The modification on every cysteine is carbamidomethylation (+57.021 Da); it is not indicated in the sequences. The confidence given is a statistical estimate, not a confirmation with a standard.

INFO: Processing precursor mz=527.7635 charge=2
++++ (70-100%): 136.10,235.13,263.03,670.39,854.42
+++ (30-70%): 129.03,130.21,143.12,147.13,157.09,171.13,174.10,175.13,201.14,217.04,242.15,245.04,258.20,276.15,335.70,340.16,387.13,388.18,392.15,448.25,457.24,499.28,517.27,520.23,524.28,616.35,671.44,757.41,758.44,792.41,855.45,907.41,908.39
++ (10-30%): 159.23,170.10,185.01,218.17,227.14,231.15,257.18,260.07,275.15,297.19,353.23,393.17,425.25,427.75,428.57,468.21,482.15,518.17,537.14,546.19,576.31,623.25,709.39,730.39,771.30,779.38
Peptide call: FDEFQLQK (confidence 0.99)
Elemental formula: C49H71N11O15; Precursor error: -0.6 ppm; Intensity explained: 22%; Cleavages seen: 6 of 7; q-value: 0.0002; Precursor neutral mass: 1053.512 Da; Stretches of unproven order: F4-Q5
Annotation: b2 (263.03) | a2 (235.13) | y3 (388.18) | y7 (907.41) | y6 (792.41) | y1-18 (129.03) | y1 (147.13) | b2-18 (245.04) | b3 (392.15) | y2 (275.15) | y2-18 (257.18)

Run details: The sample comes from Trichodesmium erythraeum IMS101. Recorded for this sample: strain: IMS101. Proteolytic enzyme: trypsin. The mass spectrometer used for acquisition was Orbitrap Fusion. Fragment masses are of low resolution, good to about 0.5 m/z.